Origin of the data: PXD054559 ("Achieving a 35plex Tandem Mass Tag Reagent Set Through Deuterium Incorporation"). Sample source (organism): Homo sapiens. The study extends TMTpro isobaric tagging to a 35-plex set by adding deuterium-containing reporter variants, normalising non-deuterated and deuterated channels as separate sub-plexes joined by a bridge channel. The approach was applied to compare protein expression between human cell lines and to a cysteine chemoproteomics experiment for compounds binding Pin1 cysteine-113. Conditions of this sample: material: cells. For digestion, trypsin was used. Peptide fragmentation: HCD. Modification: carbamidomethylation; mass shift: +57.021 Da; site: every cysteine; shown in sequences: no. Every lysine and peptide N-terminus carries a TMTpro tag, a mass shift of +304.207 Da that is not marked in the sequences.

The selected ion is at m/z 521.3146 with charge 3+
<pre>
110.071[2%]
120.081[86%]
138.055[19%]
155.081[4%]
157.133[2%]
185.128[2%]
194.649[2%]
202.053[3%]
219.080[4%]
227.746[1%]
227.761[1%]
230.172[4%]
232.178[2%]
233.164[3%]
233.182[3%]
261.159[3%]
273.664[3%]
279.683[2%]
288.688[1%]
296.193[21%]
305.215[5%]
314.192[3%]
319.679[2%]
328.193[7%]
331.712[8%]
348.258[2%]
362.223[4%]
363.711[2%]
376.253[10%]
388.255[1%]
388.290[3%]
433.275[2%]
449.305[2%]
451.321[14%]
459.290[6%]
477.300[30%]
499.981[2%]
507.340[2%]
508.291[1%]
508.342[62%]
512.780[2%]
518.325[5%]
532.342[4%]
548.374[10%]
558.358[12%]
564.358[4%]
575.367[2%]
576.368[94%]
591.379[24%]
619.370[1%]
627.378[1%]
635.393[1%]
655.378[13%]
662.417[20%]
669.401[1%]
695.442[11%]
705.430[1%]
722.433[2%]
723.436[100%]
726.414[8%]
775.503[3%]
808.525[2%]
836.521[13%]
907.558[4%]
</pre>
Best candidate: ATVFLAM(+15.99)GK
Estimated confidence: 0.99
Close rivals: none
Modified residues: oxidation on M7; Chemical formula: C59[13C]14H122N12[15N]4O18S; Monoisotopic mass: 1560.9195 Da; Precursor mass error: +1.6 ppm; Cleavages seen: 8 of 8; Observed mass: 1560.922 Da; Order not shown by the fragments: none
Fragment matches: {"immonium F": 120.081, "internal LA-CO": 157.133, "internal LA": 185.128, "internal AM(+15.99)": 219.080, "internal FL-CO": 233.164, "internal FL": 261.159, "y3-CH4SO++": 296.193, "whole tag": 305.215, "y3-NH3++": 319.679, "y3++": 328.193, "y4-CH4SO++": 331.712, "a1": 348.258, "y4++": 363.711, "b1": 376.253, "a2": 449.305, "y1": 451.321, "b2-H2O": 459.290, "b2": 477.300, "prec-CH4SO+++": 499.981, "y2": 508.342, "a3": 548.374, "b3-H2O": 558.358, "b3": 576.368, "y3-CH4SO": 591.379, "y3": 655.378, "y4-CH4SO": 662.417, "a4": 695.442, "b4-H2O": 705.430, "b4": 723.436, "y4": 726.414, "y5-CH4SO": 775.503, "a5": 808.525, "b5": 836.521, "b6": 907.558}